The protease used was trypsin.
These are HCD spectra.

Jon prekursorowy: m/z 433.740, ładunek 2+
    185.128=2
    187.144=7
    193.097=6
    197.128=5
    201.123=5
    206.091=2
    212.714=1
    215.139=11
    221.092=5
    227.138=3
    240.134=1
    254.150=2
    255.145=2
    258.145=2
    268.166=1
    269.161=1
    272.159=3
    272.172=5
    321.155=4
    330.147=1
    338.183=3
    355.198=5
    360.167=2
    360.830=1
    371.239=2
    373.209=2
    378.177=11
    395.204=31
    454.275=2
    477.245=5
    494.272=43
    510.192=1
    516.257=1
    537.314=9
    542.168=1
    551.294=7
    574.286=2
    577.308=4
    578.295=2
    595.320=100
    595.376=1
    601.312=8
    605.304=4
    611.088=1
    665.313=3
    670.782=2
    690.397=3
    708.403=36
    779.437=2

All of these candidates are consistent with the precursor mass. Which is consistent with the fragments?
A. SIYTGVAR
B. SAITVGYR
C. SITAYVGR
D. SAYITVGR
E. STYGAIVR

Result: B, SAITVGYR.

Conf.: very high, 99%
Annotation:
internal-AI: 185.128
internal-IT-28: 187.144
internal-GY-28: 193.097
internal-IT-18: 197.128
internal-TV: 201.123
internal-IT: 215.139
internal-GY: 221.092
internal-TVG-18: 240.134
b3-18: 254.150
internal-TVG: 258.145
b3: 272.159
y2-17: 321.155
y2: 338.183
b4-18: 355.198
b4: 373.209
y3-17: 378.177
y3: 395.204
y4-17: 477.245
y4: 494.272
y5-18: 577.308
y5-17: 578.295
y5: 595.320
y6-18: 690.397
y6: 708.403
y7: 779.437